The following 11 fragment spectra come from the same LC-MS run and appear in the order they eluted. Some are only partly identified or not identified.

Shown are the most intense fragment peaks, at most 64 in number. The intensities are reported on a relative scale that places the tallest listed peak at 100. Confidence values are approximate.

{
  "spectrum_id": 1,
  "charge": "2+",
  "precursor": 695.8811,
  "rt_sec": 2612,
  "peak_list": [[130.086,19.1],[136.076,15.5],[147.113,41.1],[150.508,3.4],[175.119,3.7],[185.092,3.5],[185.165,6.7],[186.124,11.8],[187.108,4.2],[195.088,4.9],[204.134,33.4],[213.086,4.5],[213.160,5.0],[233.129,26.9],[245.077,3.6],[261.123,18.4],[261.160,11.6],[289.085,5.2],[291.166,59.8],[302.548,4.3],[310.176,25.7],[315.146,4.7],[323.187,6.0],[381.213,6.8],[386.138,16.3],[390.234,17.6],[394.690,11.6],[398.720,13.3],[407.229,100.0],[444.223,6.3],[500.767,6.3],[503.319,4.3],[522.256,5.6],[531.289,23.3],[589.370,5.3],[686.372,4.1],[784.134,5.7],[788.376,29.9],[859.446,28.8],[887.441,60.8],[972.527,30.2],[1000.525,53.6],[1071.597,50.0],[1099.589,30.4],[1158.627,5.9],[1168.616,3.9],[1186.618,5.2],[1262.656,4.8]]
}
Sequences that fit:
* RLSSSPC[Carbamidomethyl]VLVSGK isolated at M+1 (0.99)
Formula: C58H104N18O19S; Share of listed intensity explained: 65%; Residues whose order the peaks leave open: R1-S5, P6-C7
Assignments: y1-NH3 (130.086) | y1 (147.113) | internal-SP (185.092) | internal-VL-CO (185.165) | y2-H2O (186.124) | y2-NH3 (187.108) | y2 (204.134) | internal-VL (213.160) | y3 (291.166) | y4 (390.234) | b7^2 (394.690) | b8^2 (444.223) | b9^2 (500.767) | y5 (503.319) | b5 (531.289) | precursor-H2O^2 (686.372) | b7 (788.376) | a8 (859.446) | b8 (887.441) | a9 (972.527) | b9 (1000.525) | a10 (1071.597) | b10 (1099.589) | a11 (1158.627) | b11-H2O (1168.616) | b11 (1186.618)

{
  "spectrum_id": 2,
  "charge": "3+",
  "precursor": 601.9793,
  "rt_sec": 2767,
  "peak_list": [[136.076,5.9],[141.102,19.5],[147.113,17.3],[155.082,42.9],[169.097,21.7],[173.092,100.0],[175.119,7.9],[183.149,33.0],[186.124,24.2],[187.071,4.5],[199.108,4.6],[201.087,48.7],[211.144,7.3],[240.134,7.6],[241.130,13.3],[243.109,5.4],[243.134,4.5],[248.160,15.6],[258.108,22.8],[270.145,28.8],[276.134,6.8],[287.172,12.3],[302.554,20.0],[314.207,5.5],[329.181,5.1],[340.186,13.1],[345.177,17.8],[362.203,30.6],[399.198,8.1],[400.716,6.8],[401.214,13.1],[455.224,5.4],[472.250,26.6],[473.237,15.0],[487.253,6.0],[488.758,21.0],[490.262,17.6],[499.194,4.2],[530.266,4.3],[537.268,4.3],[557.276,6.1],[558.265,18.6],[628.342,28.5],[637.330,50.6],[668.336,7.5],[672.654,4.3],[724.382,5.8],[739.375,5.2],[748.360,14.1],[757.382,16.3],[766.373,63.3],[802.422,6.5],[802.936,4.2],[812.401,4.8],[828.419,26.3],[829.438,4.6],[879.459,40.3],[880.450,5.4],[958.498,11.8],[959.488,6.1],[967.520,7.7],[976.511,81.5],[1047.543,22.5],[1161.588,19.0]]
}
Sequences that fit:
* AEGVTK[Carbamidomethyl]NAPLEFQNTK (0.75)
Assignments: internal-AP-CO (141.102) | y1 (147.113) | internal-AP (169.097) | a2 (173.092) | internal-PL-CO (183.149) | internal-EG (187.071) | b2 (201.087) | internal-PL (211.144) | internal-QN (243.109) | internal-LE (243.134) | y2 (248.160) | b3 (258.108) | internal-FQ (276.134) | internal-TK[Carbamidomethyl] (287.172) | internal-PLE (340.186) | y3-NH3 (345.177) | y3 (362.203) | internal-TK[Carbamidomethyl]N (401.214) | y4-H2O (472.250) | y4-NH3 (473.237) | internal-PLEF (487.253) | y8^2 (488.758) | y4 (490.262) | y5 (637.330) | y12^2 (724.382) | b7-H2O (739.375) | y6-H2O (748.360) | b7 (757.382) | y6 (766.373) | y14^2 (802.422) | b8 (828.419) | y7 (879.459) | y8-H2O (958.498) | y8-NH3 (959.488) | y8 (976.511) | y9 (1047.543) | y10 (1161.588)

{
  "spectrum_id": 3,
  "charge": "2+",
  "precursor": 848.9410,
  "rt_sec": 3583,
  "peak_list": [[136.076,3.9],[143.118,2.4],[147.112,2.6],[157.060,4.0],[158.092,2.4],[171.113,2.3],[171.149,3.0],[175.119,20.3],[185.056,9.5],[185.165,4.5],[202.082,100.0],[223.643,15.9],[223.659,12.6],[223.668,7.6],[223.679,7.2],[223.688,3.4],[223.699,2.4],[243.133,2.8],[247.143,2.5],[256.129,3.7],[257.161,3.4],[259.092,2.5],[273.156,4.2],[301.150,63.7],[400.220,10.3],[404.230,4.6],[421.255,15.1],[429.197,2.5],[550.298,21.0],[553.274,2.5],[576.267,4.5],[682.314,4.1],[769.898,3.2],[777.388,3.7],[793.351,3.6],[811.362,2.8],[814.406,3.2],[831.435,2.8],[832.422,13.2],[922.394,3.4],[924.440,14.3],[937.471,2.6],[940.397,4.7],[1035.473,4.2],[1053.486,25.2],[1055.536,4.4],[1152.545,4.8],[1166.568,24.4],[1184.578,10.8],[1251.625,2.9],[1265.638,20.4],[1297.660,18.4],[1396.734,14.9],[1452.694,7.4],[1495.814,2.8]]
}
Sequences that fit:
* SNVVIETH[Carbamidomethyl]KEEELI (0.65)
* SNVVIETHK[Carbamidomethyl]EEELI (0.05)
Assignments, taking the likeliest candidate: b2-NH3 (185.056) | b2 (202.082) | internal-IE (243.133) | internal-EE (259.092) | a3 (273.156) | b3 (301.150) | b4 (400.220) | internal-ETH[Carbamidomethyl]K (553.274) | b8 (937.471) | y8 (1055.536) | y9-H2O (1166.568) | y9 (1184.578) | y10 (1297.660) | y11 (1396.734) | b12 (1452.694) | y12 (1495.814)

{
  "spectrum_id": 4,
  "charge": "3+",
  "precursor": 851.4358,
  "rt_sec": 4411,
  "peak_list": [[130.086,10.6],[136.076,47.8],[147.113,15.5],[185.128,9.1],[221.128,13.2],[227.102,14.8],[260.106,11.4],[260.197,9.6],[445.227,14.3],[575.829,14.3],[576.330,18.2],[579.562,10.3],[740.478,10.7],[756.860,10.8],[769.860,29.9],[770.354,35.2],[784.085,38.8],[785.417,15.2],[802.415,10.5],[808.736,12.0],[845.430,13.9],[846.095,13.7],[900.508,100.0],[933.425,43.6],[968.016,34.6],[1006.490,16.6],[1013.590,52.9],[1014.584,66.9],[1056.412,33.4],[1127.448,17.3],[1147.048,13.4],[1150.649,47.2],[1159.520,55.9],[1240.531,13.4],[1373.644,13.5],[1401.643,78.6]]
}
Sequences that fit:
* SDC[Carbamidomethyl]VRPFAPELEHIC[Carbamidomethyl]GRPLGLK isolated at M+1 (0.90)
Formula: C111H179N33O32S2; Share of listed intensity explained: 56%; Residues whose order the peaks leave open: S1-A8, P9-E10, L11-E12, G16-G20
Assignments: y1-NH3 (130.086) | y1 (147.113) | internal-PE (227.102) | internal-C[Carbamidomethyl]V (260.106) | y2 (260.197) | y10^2 (575.829) | y10^2 M+1 (576.330) | y7 (740.478) | b13^2 (769.860) | precursor-NH3^3 (845.430) | y8 (900.508) | b8 (933.425) | y9 (1013.590) | y10 (1150.649) | b10 (1159.520) | a12 (1373.644) | b12 (1401.643)

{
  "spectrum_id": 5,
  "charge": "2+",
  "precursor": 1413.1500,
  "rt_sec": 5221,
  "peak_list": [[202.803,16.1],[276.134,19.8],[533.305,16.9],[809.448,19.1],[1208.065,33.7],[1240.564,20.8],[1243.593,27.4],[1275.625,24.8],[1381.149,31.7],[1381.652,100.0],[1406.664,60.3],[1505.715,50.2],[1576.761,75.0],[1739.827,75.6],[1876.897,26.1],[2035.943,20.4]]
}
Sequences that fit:
* FQAPM[Oxidation]EAGTHYAVMSSYEYLSTGLR (0.90)
Formula: C125H185N31O40S2; Share of listed intensity explained: 81%; Peptide ends: one end was not made by the enzyme; Residues whose order the peaks leave open: F1-Q2, A3-T9, S15-E18, Y19-L20, S21-R25
Assignments: b2 (276.134) | y5 (533.305) | y7 (809.448) | y11 (1275.625) | precursor-CH4SO^2 (1381.149) | precursor-CH4SO^2 M+1 (1381.652) | y12 (1406.664) | y13 (1505.715) | y14 (1576.761) | y15 (1739.827) | y16 (1876.897)

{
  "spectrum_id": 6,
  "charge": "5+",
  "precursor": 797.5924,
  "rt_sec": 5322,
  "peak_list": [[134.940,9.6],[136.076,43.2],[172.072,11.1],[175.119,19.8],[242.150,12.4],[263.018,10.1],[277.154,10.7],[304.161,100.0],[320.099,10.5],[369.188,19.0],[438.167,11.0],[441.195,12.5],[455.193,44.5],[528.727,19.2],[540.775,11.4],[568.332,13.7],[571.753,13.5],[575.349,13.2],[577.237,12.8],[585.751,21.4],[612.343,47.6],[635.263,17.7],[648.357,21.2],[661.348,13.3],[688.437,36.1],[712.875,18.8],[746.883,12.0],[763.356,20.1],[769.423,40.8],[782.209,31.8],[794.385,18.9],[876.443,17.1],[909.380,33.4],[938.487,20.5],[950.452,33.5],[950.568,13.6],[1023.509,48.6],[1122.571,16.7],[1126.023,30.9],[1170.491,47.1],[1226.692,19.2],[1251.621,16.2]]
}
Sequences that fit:
* NHERDQEFNPPVFRPSPSDLQLQEVFLKDTDER isolated at M+1 (0.90)
Formula: C174H264N50O58; Share of listed intensity explained: 48%; Residues whose order the peaks leave open: N1-E7, P10-Q21, L22-Q23, D29-D31
Assignments: y1 (175.119) | internal-LQ (242.150) | y2 (304.161) | b7^2 (455.193) | b8^2 (528.727) | b9-NH3^2 (577.237) | b9^2 (585.751) | y5 (635.263) | y12^2 (746.883) | y6 (763.356) | y7 (876.443) | b7 (909.380) | y24^3 (938.487) | y8 (1023.509) | y9 (1122.571) | b9 (1170.491) | y10 (1251.621)

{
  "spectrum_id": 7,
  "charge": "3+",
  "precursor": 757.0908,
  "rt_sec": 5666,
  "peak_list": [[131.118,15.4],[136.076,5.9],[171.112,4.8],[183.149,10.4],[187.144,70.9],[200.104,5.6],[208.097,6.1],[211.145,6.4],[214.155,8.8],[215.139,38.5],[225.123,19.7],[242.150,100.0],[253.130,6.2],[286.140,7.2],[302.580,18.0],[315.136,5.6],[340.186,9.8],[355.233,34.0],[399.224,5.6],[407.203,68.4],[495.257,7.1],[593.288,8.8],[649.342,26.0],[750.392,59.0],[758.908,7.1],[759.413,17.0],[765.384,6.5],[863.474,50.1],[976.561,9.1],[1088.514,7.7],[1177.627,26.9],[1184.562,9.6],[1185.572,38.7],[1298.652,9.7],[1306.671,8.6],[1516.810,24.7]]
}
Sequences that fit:
* IQIIGVEPLESNILTGGKPGPH (0.99)
Formula: C102H169N27O31; Share of listed intensity explained: 79%; Peptide ends: one end was not made by the enzyme; Residues whose order the peaks leave open: I1-Q2, I4-E7, P8-L9, S11-N12, G16-K18, P19-G20, P21-H22
Assignments: internal-IG (171.112) | internal-PL-CO (183.149) | internal-LT-CO (187.144) | internal-PL (211.145) | a2 (214.155) | internal-LT (215.139) | b2-NH3 (225.123) | b2 (242.150) | y2 (253.130) | internal-GVE (286.140) | internal-EPL (340.186) | b3 (355.233) | internal-IGVE (399.224) | y4 (407.203) | y7 (649.342) | y8 (750.392) | y15^2 (758.908) | y9 (863.474) | y10 (976.561) | y12 (1177.627) | y13 (1306.671) | y15 (1516.810)

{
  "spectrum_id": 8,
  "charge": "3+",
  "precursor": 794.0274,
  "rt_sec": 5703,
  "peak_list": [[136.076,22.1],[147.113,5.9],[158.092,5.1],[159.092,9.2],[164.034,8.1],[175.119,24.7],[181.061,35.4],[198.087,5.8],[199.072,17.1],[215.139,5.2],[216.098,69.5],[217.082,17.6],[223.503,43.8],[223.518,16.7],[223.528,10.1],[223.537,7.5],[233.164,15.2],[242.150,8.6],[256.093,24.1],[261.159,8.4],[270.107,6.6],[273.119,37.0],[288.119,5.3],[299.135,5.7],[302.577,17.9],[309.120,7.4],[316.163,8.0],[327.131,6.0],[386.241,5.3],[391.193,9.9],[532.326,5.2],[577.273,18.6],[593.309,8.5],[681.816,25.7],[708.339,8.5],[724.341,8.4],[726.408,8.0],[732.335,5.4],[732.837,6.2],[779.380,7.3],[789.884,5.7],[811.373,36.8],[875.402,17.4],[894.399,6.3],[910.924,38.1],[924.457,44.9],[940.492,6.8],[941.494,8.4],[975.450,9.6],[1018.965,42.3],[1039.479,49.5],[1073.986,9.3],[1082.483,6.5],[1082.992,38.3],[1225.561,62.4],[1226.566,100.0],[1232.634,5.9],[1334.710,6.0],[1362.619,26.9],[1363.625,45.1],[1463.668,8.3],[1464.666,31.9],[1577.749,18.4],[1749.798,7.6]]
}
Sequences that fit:
* SQGASEAGDLTHWDISFWSER isolated at M+1 (0.99)
Formula: C104H147N29O36; Share of listed intensity explained: 64%; Residues whose order the peaks leave open: S1-Q2, A4-L10, S19-E20
Assignments: y1-NH3 (158.092) | immonium W (159.092) | y1 (175.119) | b2-H2O (198.087) | b2-NH3 (199.072) | internal-LT (215.139) | b2 (216.098) | internal-SE (217.082) | b3-NH3 (256.093) | internal-ASE-H2O (270.107) | b3 (273.119) | internal-ASE (288.119) | b4-NH3 (327.131) | y3 (391.193) | y4 (577.273) | y10^2 (681.816) | y5 (724.341) | y11^2 (732.335) | y11^2 M+1 (732.837) | y6 (811.373) | y7 (924.457) | y8 (1039.479) | y19-NH3^2 (1073.986) | y19^2 (1082.483) | y19^2 M+1 (1082.992) | y9 (1225.561) | y9 M+1 (1226.566) | y10 (1362.619) | y10 M+1 (1363.625) | y11 (1463.668) | y11 M+1 (1464.666)

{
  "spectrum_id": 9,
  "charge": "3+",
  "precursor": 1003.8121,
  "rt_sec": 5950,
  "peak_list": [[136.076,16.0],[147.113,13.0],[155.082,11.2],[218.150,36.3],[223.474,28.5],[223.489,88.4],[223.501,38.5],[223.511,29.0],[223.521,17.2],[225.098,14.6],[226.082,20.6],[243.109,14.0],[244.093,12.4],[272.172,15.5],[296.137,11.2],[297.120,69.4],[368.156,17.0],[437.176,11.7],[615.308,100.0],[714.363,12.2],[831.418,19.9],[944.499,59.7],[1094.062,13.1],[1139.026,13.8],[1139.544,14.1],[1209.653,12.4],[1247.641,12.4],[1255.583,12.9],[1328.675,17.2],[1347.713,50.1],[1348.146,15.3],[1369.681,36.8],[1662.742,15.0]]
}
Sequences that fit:
* QNAASFLMDDIYRNPGPLQFDGPGADAK isolated at M+1 (0.90)
Formula: C132H198N36O43S; Share of listed intensity explained: 48%; Residues whose order the peaks leave open: Q1-N2, A4-L7, M8-N14, P15-D21, G22-D26
Assignments: immonium Y (136.076) | y1 (147.113) | internal-PG (155.082) | y2 (218.150) | b2-H2O (225.098) | b2-NH3 (226.082) | b2 (243.109) | internal-GAD (244.093) | b3-H2O (296.137) | b3-NH3 (297.120) | b4-NH3 (368.156) | y7 (615.308) | b7-H2O (714.363) | y21^2 (1139.026) | y25^2 (1348.146) | y14 (1369.681)

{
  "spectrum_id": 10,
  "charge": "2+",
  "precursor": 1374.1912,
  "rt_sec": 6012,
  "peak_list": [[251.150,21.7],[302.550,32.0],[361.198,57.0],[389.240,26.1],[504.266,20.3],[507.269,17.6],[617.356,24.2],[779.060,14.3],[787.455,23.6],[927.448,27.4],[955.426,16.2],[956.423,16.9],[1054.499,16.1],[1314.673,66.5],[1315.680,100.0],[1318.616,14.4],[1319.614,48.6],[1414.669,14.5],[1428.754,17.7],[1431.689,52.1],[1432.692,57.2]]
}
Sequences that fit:
* HLQQEGFDVTYLPVESDGLIDLEK isolated at M+2 (0.90)
Formula: C123H189N29O42; Share of listed intensity explained: 87%; Residues whose order the peaks leave open: H1-L2, E5-D8, T10-Y11, P13-D17, G18-L19, L22-K24
Assignments: b2 (251.150) | b3-H2O (361.198) | y3 (389.240) | y4 (504.266) | b4 (507.269) | y5 (617.356) | y7 (787.455) | b8 (955.426) | b8 M+1 (956.423) | b9 (1054.499) | y12 (1314.673) | y12 M+1 (1315.680) | b11 (1318.616) | b11 M+1 (1319.614) | b12-NH3 (1414.669) | b12 (1431.689) | b12 M+1 (1432.692)

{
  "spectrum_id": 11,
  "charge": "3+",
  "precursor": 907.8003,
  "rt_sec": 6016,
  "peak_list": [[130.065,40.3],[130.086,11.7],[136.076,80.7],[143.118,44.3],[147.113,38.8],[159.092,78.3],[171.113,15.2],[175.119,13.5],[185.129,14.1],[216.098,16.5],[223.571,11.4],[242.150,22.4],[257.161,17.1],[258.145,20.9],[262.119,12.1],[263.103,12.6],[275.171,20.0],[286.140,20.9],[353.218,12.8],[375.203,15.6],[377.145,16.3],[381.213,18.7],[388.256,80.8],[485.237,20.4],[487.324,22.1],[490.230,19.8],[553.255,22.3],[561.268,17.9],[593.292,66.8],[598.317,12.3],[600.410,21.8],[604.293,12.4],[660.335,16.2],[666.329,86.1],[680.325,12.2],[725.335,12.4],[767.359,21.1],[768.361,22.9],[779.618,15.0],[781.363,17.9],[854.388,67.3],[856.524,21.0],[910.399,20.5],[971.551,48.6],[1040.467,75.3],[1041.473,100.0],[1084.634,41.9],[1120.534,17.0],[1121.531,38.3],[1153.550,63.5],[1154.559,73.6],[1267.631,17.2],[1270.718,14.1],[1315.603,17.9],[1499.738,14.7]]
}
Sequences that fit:
* MGNLHGWGGPLSQNWLDQQLVLQK isolated at M+2 (0.99)
Formula: C122H187N35O34S; Share of listed intensity explained: 34%; Residues whose order the peaks leave open: M1-H5, G6-G9, P10-L11, Q13-N14
Assignments: y1-NH3 (130.086) | y1 (147.113) | immonium W (159.092) | y2-H2O (257.161) | y2-NH3 (258.145) | y2 (275.171) | y3 (388.256) | internal-LDQQ (485.237) | y4 (487.324) | b5 (553.255) | y5 (600.410) | b12^2 (604.293) | b14^2 (725.335) | y7 (856.524) | b9 (910.399) | y8 (971.551) | y9 (1084.634) | b11 (1120.534) | b11 M+1 (1121.531) | y10 (1270.718)

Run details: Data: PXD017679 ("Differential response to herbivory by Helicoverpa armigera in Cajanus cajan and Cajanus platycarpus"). Sample: Cajanus cajan. Digestion was done with trypsin. The measurements were made on Q Exactive HF.